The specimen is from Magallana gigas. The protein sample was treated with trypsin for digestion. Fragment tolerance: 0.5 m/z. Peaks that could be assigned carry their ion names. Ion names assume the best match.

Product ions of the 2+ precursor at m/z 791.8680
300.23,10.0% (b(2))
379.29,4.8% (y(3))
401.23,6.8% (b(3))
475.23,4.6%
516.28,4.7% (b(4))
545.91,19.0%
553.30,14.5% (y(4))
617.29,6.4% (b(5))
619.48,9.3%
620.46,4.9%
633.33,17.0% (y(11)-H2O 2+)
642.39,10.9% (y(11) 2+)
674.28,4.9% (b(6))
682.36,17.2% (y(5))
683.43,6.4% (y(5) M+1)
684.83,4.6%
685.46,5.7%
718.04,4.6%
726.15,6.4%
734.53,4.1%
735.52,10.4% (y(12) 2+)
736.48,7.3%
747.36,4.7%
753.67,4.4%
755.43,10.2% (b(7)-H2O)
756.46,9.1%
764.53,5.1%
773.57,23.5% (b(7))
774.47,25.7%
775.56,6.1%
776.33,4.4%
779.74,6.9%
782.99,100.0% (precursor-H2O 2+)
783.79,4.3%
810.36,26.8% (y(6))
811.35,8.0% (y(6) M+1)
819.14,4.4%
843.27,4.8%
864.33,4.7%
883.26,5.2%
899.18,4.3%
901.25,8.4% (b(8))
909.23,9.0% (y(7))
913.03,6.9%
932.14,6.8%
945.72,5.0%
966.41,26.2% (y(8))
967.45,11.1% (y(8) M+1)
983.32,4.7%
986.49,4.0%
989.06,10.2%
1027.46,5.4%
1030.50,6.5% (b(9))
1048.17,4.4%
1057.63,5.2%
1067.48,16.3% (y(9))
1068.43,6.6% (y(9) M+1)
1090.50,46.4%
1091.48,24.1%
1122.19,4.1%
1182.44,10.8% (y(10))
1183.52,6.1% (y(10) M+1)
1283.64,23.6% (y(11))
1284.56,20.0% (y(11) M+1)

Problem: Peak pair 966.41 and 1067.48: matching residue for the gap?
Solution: The spacing of 101.07 matches threonine (T), whose residue mass is 101.05.

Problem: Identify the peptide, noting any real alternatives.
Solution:
1. LWTDTGVQEC[Propionamide]FGR	90%